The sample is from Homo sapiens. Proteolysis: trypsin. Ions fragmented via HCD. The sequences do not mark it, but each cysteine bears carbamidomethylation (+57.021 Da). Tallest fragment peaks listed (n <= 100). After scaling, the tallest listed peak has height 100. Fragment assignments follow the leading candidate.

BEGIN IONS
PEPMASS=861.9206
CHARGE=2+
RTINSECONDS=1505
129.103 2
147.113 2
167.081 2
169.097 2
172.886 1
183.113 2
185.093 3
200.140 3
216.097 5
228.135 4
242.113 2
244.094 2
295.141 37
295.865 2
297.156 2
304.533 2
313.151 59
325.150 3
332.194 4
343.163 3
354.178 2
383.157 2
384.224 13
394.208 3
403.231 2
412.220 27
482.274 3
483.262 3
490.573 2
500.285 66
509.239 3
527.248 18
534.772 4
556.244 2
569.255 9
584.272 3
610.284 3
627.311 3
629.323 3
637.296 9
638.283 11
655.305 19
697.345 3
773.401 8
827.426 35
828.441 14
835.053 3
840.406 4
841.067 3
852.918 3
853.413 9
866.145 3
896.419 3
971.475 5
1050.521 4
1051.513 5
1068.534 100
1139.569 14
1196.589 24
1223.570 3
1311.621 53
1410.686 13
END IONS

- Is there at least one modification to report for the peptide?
  Yes. To report: deamidation on N5.

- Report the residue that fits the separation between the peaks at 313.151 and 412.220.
  A difference of 99.069 is observed; it matches valine (V), residue mass 99.068.

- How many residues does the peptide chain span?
  A total of 18 residues.

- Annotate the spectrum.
  129.103,y1-H2O+
147.113,y1+
167.081,b2-H2O+
169.097,AP internal
185.093,b2+
200.140,QV-CO internal
216.097,SQ internal
228.135,QV internal
242.113,PGS internal
244.094,N(+0.98)GA internal
295.141,b3-H2O+
313.151,b3+
332.194,y3+
343.163,QVN(+0.98) internal
354.178,PAGQ internal
384.224,a4+
394.208,b4-H2O+
403.231,y4+
412.220,b4+
483.262,y5-NH3+
500.285,y5+
509.239,b5-H2O+
527.248,b5+
534.772,y11++
569.255,PGSPTE internal
584.272,b6+
627.311,a7+
629.323,y6+
637.296,b7-H2O+
638.283,b7-NH3+
655.305,b7+
697.345,y15-NH3++
827.426,y8+
852.918,parent-H2O++
853.413,parent-NH3++
896.419,b10+
971.475,y10+
1050.521,y11-H2O+
1051.513,y11-NH3+
1068.534,y11+
1139.569,y12+
1196.589,y13+
1223.570,b13+
1311.621,y14+
1410.686,y15+

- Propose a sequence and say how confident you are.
  1. PSQVN(+0.98)GAPGSPTEPAGQK (secure, 99%)

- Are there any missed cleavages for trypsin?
  No site was missed.